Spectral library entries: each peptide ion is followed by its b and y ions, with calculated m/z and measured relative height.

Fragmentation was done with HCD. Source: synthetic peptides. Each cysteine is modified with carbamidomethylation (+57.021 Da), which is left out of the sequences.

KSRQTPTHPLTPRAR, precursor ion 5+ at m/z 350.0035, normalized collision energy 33
<peaks>
pk 175.119 7 y1
pk 216.134 1 b2
pk 246.156 3 y2
pk 250.159 9 y4^2
pk 270.836 24 y7^3
pk 300.682 15 y5^2
pk 316.523 3 y8^3
pk 349.701 1 b6^2
pk 357.224 44 y6^2
pk 382.556 1 y10^3
pk 400.225 3 b7^2
pk 405.751 100 y7^2
pk 468.754 2 b8^2
pk 474.280 4 y8^2
pk 499.310 7 y4
pk 524.804 2 y9^2
pk 573.331 2 y10^2
pk 600.358 5 y5
pk 601.342 2 b5
pk 713.442 3 y6
pk 810.494 3 y7
</peaks>

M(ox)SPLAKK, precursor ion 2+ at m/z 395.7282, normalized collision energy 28
<peaks>
pk 147.113 55 y1
pk 235.075 34 b2
pk 275.208 28 y2
pk 278.694 22 y5^2
pk 332.127 3 b3
pk 346.245 17 y3
pk 459.329 13 y4
pk 516.249 2 b5
pk 556.382 100 y5
pk 643.414 30 y6
</peaks>

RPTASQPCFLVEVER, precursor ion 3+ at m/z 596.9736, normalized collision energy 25
<peaks>
pk 175.119 4 y1
pk 254.161 2 b2
pk 257.143 1 b5^2
pk 304.162 4 y2
pk 316.174 4 y5^2
pk 321.172 5 b6^2
pk 369.698 8 b7^2
pk 372.716 3 y6^2
pk 403.230 12 y3
pk 426.246 7 b4
pk 446.250 2 y7^2
pk 449.714 12 b8^2
pk 513.278 8 b5
pk 523.248 25 b9^2
pk 526.266 1 y8^2
pk 532.273 46 y4
pk 574.792 82 y9^2
pk 579.790 26 b10^2
pk 629.324 6 b11^2
pk 631.341 72 y5
pk 641.337 100 b6
pk 693.845 2 b12^2
pk 744.425 47 y6
pk 891.493 41 y7
pk 898.420 12 b8
pk 1045.488 14 b9
pk 1051.524 8 y8
pk 1148.577 18 y9
pk 1158.572 6 b10
</peaks>

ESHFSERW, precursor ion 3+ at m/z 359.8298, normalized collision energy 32
<peaks>
pk 205.097 47 y1
pk 217.082 69 b2
pk 361.198 88 y2
pk 431.204 69 y6^2
pk 490.241 71 y3
pk 577.273 100 y4
pk 724.341 84 y5
</peaks>

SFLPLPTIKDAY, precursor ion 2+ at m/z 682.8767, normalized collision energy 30
<peaks>
pk 182.081 10 y1
pk 235.108 100 b2
pk 253.118 2 y2
pk 348.192 19 b3
pk 404.216 34 y7^2
pk 445.245 9 b4
pk 460.758 4 y8^2
pk 496.240 16 y4
pk 509.284 20 y9^2
pk 558.329 3 b5
pk 565.826 15 y10^2
pk 609.324 6 y5
pk 710.372 3 y6
pk 807.425 92 y7
pk 920.509 7 y8
pk 1017.562 54 y9
pk 1112.635 2 b10
pk 1130.646 4 y10
pk 1183.672 3 b11
</peaks>